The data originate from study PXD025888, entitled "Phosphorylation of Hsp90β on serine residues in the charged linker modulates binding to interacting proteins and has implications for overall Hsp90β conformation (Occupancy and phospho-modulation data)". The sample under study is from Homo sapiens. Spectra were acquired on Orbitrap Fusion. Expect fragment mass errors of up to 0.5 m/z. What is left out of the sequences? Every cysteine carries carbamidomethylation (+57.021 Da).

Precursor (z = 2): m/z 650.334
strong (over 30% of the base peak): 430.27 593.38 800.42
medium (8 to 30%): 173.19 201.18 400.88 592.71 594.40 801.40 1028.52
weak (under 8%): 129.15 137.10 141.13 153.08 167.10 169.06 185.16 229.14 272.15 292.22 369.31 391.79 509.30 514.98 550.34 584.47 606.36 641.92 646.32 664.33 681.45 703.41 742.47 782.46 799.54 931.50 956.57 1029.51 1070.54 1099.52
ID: TVAPMPPAQDHK(+8.01)
Match probability: 99%
Modified residues: a heavy SILAC label on K12
Formula: C50[13C]6H90N14[15N]2O17S
Monoisotopic mass: 1298.6533 Da
Matched intensity: 38%
Cleavages seen: 7 of 11
Measured neutral mass: 1298.653 Da
Order not shown by the fragments: T1-V2, A8-D10, H11-K12
Fragment matches: y2+ +HK(+8.01) 292.22, y5+ +AQD 606.36, y6+ +P 703.41, y7+ +P 800.42, y7++ 400.88, y8+ +M 931.50, y9+ +P 1028.52, y9++ 514.98, y10+ +A 1099.52, y10++ 550.34, b2+ +TV 201.18, b3+ +A 272.15, b4+ +P 369.31, y1-H2O+ 137.10, y7-H2O+ 782.46, a2+ 173.19, y7+ isotope 801.40, y9+ isotope 1029.51